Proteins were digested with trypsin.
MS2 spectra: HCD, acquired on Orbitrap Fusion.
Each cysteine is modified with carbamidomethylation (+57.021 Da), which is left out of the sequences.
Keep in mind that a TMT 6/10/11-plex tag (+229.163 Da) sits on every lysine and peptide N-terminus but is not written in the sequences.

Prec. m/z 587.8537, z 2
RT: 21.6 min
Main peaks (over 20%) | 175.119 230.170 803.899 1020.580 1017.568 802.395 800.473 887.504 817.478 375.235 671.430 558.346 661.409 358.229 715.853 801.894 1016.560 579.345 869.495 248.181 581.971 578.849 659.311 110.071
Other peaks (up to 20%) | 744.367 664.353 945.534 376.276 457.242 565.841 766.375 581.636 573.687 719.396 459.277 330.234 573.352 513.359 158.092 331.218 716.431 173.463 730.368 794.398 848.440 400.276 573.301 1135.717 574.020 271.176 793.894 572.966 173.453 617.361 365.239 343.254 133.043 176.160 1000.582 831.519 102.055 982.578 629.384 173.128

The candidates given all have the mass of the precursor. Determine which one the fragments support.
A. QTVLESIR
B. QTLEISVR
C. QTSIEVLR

The answer is QTVLESIR, option A. b and y ions matched: 12 for A, 6 for B and 7 for C.

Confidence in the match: 0.99
Fragment matches:
mz,ion
175.119,y1
375.235,y3
617.361,y5
716.431,y6
817.478,y7
358.229,b1
459.277,b2
558.346,b3
671.430,b4
800.473,b5
887.504,b6
1000.582,b7
158.092,y1-NH3
271.176,y2-NH3
869.495,b6-H2O
982.578,b7-H2O
330.234,a1
578.849,prec-H2O++
579.345,prec-NH3++
102.055,imm. E
230.170,whole tag